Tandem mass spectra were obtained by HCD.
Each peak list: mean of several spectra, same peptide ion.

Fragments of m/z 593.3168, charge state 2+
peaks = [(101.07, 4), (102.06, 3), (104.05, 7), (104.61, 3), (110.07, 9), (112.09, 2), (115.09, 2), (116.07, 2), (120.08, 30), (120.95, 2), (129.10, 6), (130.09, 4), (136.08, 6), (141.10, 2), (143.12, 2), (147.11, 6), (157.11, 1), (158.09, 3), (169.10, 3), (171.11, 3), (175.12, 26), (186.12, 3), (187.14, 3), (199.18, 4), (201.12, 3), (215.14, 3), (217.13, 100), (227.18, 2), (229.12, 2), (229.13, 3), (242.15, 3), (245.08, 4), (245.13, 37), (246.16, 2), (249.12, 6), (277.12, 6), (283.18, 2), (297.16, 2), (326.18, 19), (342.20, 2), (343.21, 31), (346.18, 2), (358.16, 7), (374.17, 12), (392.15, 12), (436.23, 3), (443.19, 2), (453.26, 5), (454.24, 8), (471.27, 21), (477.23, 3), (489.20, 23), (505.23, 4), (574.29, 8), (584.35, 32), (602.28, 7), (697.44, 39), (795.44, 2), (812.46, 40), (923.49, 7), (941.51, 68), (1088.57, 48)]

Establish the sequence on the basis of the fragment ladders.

Precursor at m/z 593.3168 and 2+, hence neutral mass 1184.619 Da.

With water plus a proton (19.018) as the starting point, the y ladder from the C-terminus reads:
y1 175.12: +156.10 = R
y2 246.16: +71.04 = A
y3 343.21: +97.05 = P
y4 471.27: +128.06 = Q
y5 584.35: +113.08 = L/I
y6 697.44: +113.09 = L/I
y7 812.46: +115.02 = D
y8 941.51: +129.05 = E
y9 1088.57: +147.06 = F
From the end of the y ladder to the whole peptide (MH+): 97.06 = P

Starting from a proton (1.007), the b series reads from the N-terminus:
b2 245.13: +244.12 = a gap consistent with F + P, or L/I + M
b3 374.17: +129.04 = E
b4 489.20: +115.03 = D
b5 602.28: +113.08 = L/I

PFEDLIQPAR, calculated mass 1184.619 Da, is the peptide that was matched. The ladders do not distinguish L from I.

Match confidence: 99%
Peak identities: 101.07 imm(Q), 102.06 imm(E), 112.09 imm(R-NH3), 120.08 imm(F), 141.10 PA-CO internal, 157.11 y1-H2O, 158.09 y1-NH3, 169.10 PA internal, 175.12 y1, 199.18 LI-CO internal, 201.12 DL-CO internal, 217.13 a2, 227.18 LI internal, 229.12 DL internal, 229.13 y2-NH3, 242.15 IQ internal, 245.08 ED internal, 245.13 b2, 246.16 y2, 249.12 FE-CO internal, 277.12 FE internal, 297.16 QPA internal, 326.18 y3-NH3, 342.20 DLI internal, 343.21 y3, 346.18 a3, 358.16 EDL internal, 374.17 b3, 392.15 FED internal, 453.26 y4-H2O, 454.24 y4-NH3, 471.27 y4, 489.20 b4, 505.23 FEDL internal, 574.29 a5, 584.35 y5, 602.28 b5, 697.44 y6, 795.44 y7-NH3, 812.46 y7, 923.49 y8-H2O, 941.51 y8, 1088.57 y9